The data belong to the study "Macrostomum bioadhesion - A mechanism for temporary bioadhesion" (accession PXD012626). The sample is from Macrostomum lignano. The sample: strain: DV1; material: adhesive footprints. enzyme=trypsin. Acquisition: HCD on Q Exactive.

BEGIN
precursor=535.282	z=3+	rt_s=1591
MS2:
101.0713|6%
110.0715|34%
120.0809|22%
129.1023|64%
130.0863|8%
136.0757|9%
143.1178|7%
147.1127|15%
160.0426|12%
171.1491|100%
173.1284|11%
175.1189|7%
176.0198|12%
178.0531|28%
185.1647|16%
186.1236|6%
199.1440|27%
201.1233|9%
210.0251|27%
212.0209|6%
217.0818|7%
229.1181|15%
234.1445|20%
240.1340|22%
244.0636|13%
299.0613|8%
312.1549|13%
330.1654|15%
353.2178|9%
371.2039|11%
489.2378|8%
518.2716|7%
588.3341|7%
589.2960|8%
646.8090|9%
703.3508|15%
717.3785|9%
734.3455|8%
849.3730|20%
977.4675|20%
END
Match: VVLDTVKDSEFHSK
P(correct): 99%
Mods: none; Calculated mass: 1602.8253 Da; Share of listed intensity explained: 70%; Cleavages seen: 10 of 13; Species: Macrostomum lignano; Residues whose order the peaks leave open: T5-V6, S9-E10
Ions assigned: a2+ 171.1491 | y1-H2O+ 129.1023 | H immonium 110.0715 | b2+ 199.1440 | F immonium 120.0809 | y2+ 234.1445 | y8+ 977.4675 | y7+ 849.3730 | y12++ 703.3508 | internal-LD 229.1181 | y1+ 147.1127 | internal-LDT 330.1654 | internal-LDT-H2O 312.1549 | internal-TV-CO 173.1284 | y3+ 371.2039 | internal-TV 201.1233 | y11++ 646.8090 | y1-NH3+ 130.0863 | y10++ 589.2960 | y8++ 489.2378 | y6+ 734.3455 | internal-DT 217.0818 | y4+ 518.2716